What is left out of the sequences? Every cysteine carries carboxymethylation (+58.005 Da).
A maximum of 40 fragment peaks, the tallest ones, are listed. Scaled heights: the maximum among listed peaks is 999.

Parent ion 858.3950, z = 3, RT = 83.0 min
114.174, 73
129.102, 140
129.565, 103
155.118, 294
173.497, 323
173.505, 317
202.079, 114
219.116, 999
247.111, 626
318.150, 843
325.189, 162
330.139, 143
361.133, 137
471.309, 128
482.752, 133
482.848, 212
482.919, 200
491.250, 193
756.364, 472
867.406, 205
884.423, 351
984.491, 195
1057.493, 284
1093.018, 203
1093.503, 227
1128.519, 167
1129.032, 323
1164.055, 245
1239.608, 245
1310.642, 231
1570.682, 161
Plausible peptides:
1) M[+15.9949]VAAATNNLCEAANAAVQGHASQEK (fairly high)
Bond coverage: 9 of 24
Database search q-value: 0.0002
Source protein: Talin-1 (TLN1, Q9Y490)
Species: Homo sapiens
Observed mass: 2572.163 Da
Order not fixed by the main ion series: M1-V2, T6-A12, N14-V17, G19-A21, S22-K25
Fragment assignments:
114.174, 73 = unknown
129.102, 140 = y_1-H2O
129.565, 103 = unknown
155.118, 294 = unknown
173.497, 323 = unknown
173.505, 317 = unknown
202.079, 114 = unknown
219.116, 999 = a_2
247.111, 626 = b_2
318.150, 843 = b_3
325.189, 162 = b_4-CH4SO
330.139, 143 = internal TNN
361.133, 137 = unknown
471.309, 128 = unknown
482.752, 133 = unknown
482.848, 212 = unknown
482.919, 200 = unknown
491.250, 193 = y_4
756.364, 472 = y_7
867.406, 205 = y_8-NH3
884.423, 351 = y_8
984.491, 195 = unknown
1057.493, 284 = y_20^2+
1093.018, 203 = y_21^2+
1093.503, 227 = unknown
1128.519, 167 = y_22^2+
1129.032, 323 = unknown
1164.055, 245 = y_23^2+
1239.608, 245 = y_12
1310.642, 231 = y_13
1570.682, 161 = unknown

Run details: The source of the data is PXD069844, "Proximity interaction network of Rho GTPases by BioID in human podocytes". The sample under study is from Homo sapiens. BioID proximity labelling in immortalized human podocytes with BirA-tagged RhoA, Rac1 and Cdc42 baits. Baits cover wild-type, nucleotide-free and constitutively active forms to map interactors of each nucleotide state. Sample details: material: immortalized podocytes, streptavidin pulldown; treatment: BioID bait Rac1; genotype: nucleotide-free mutant. Protein digestion was performed with trypsin. Run on Orbitrap Fusion.